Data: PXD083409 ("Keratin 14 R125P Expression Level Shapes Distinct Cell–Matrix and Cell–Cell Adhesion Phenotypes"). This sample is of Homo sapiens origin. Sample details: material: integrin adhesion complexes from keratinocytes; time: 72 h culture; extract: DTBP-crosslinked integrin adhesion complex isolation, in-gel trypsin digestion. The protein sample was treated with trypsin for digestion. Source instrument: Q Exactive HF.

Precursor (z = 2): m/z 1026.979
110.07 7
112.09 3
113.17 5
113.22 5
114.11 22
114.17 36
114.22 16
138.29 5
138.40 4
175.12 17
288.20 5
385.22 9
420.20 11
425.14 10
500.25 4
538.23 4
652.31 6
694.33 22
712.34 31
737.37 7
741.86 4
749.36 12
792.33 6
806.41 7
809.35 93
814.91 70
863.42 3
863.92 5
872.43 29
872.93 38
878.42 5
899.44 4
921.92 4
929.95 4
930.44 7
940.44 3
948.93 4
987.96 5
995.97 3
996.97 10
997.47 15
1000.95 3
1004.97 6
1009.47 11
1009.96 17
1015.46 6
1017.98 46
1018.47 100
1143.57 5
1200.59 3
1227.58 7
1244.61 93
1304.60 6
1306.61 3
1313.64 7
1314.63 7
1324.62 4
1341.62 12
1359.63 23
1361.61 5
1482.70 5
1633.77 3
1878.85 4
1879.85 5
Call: HGDDLRN[Deamidated]TKHEISEMNR 0.99
Elemental formula: C82H133N29O31S | Theoretical neutral mass: 2051.9443 Da | Intensity explained: 72% | Backbone bonds with an ion: 11 of 16 | Protein match: Keratin, type II cytoskeletal 5 (KRT5, P13647) | Residues whose order the peaks leave open: H1-G2, H10-E11, I12-E14, M15-N16
Fragment annotation:
110.07  imm. H
112.09  imm. R-NH3
175.12  y(1)
385.22  int DLR
420.20  y(3)
425.14  b(4)
500.25  int DDLR
538.23  b(5)
694.33  b(6)
749.36  y(6)
792.33  b(7)-NH3
806.41  y(13)-NH3^2+
809.35  b(7)
814.91  y(13)^2+
863.42  y(14)-H2O^2+
863.92  y(14)-NH3^2+
872.43  y(14)^2+
872.93  y(14)^2+ iso1
929.95  y(15)^2+
997.47  y(8)-H2O
1015.46  y(8)
1017.98  parent-H2O^2+
1018.47  parent-NH3^2+
1143.57  y(9)
1227.58  y(10)-NH3
1244.61  y(10)
1304.60  b(11)
1341.62  y(11)-H2O
1359.63  y(11)
1633.77  b(14)
1878.85  b(16)
1879.85  b(16) iso1